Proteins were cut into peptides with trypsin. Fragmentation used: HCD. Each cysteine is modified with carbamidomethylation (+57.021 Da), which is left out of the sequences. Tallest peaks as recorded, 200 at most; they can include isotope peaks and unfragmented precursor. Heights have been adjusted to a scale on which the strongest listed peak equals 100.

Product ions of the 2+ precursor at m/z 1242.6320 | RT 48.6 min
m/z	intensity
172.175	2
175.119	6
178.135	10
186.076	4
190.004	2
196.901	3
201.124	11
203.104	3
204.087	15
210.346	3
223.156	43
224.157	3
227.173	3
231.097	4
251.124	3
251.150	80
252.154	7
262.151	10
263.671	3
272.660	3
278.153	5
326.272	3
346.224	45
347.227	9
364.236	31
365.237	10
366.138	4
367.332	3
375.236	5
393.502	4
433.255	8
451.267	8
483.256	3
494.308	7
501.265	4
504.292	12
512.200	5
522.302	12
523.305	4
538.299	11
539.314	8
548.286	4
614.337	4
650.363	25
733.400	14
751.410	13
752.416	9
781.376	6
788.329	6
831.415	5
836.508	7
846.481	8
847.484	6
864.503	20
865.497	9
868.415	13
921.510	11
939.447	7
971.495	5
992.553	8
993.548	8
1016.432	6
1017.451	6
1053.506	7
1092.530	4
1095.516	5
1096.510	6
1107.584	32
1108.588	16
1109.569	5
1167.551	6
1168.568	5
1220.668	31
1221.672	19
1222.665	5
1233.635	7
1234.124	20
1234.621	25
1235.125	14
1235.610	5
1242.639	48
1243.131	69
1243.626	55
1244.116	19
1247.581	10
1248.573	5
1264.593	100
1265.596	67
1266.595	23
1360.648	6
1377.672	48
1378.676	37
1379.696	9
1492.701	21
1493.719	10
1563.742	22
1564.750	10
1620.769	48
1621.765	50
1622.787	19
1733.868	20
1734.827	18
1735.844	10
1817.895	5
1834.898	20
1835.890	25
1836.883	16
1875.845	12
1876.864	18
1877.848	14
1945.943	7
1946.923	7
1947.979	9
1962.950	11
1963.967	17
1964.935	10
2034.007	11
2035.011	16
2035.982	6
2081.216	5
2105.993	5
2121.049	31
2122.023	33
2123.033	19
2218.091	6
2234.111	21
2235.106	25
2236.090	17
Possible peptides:
1) HLISAQTLGADIPNNASNEYISR [99%]
Mods: none
Molecular formula: C106H170N32O37
Error: +3.6 ppm
Cleavages seen: 21 of 22
Precursor neutral mass: 2483.249 Da
Order taken from the database: H1-L2
Assigned peaks:
175.119 y1
201.124 int IS
223.156 a2
224.157 a2 isotope
251.150 b2
252.154 b2 isotope
262.151 y2
346.224 b3-H2O
347.227 b3-H2O isotope
364.236 b3
365.237 b3 isotope
375.236 y3
433.255 b4-H2O
451.267 b4
494.308 a5
504.292 b5-H2O
522.302 b5
523.305 b5 isotope
538.299 y4
650.363 b6
733.400 b7-H2O
751.410 b7
752.416 b7 isotope
781.376 y6
846.481 b8-H2O
847.484 b8-H2O isotope
864.503 b8
868.415 y7
921.510 b9
939.447 y8
992.553 b10
993.548 b10 isotope
1053.506 y9
1107.584 b11
1108.588 b11 isotope
1167.551 y10
1220.668 b12
1221.672 b12 isotope
1222.665 b12 2nd isotope
1233.635 precursor-H2O++
1234.124 precursor-NH3++
1234.621 precursor-NH3++ isotope
1235.125 precursor-NH3++ 2nd isotope
1247.581 y11-NH3
1264.593 y11
1265.596 y11 isotope
1266.595 y11 2nd isotope
1360.648 y12-NH3
1377.672 y12
1378.676 y12 isotope
1492.701 y13
1563.742 y14
1564.750 y14 isotope
1620.769 y15
1621.765 y15 isotope
1733.868 y16
1817.895 b18
1834.898 y17
1835.890 y17 isotope
1836.883 y17 2nd isotope
1945.943 y18-NH3
1962.950 y18
1963.967 y18 isotope
2034.007 y19
2035.011 y19 isotope
2121.049 y20
2234.111 y21
2235.106 y21 isotope